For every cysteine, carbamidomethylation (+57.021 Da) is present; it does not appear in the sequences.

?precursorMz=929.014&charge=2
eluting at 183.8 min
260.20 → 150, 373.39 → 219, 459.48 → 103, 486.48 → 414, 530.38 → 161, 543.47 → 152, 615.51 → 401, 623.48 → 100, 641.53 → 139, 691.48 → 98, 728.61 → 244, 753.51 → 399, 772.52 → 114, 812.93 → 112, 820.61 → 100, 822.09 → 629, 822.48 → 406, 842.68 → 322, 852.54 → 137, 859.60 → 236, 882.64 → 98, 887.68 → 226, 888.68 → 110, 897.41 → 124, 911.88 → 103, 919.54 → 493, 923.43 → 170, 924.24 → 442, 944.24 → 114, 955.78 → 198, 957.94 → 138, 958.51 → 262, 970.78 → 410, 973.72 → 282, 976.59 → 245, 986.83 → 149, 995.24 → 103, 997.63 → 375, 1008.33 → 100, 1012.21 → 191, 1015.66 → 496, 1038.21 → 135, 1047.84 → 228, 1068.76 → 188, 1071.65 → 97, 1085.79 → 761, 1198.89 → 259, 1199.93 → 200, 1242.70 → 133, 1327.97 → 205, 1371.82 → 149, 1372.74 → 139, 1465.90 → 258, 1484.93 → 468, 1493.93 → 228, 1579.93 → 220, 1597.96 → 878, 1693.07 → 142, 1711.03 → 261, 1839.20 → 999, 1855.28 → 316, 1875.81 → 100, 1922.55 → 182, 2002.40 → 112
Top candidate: TISLDELDQNIELILK
How sure: very high, 99%
Bond coverage: 12 of 15; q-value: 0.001; Protein's organism: Desulfonema limicola; Observed mass: 1856.013 Da
Annotation: b14 at 1597.96, y9 at 1085.79, y14^2 at 822.09, b9 at 1015.66, prec-18^2 at 919.54, b13 at 1484.93, y4 at 486.48, y8 at 970.78, y5 at 615.51, b9-18 at 997.63, y7 at 842.68, b15 at 1711.03, y10 at 1198.89, y6 at 728.61, a8 at 859.60, b8 at 887.68, b14-18 at 1579.93, y3 at 373.39, y11 at 1327.97, y10 13C at 1199.93, y9-17 at 1068.76, b5 at 530.38, y9^2 at 543.47, y2 at 260.20, b12 at 1371.82, b15-18 at 1693.07, b12 13C at 1372.74, b6-18 at 641.53, b11 at 1242.70, b7 at 772.52, b8 13C at 888.68

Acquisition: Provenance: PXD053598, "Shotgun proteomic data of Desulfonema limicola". The specimen is from Desulfonema limicola str. Jadebusen. Proteogenomic study of substrate-dependent catabolic and regulatory networks in the sulfate-reducing family Desulfobacteraceae. This dataset covers shotgun proteomes (soluble fraction) of Desulfonema limicola grown anaerobically with different organic substrates, here butyrate and a fatty acid mix, in biological replicates. Proteolysis: trypsin. Measurements were performed with Bruker Daltonics amaZon series as the instrument. MS2 resolution: low (0.5 m/z tolerance).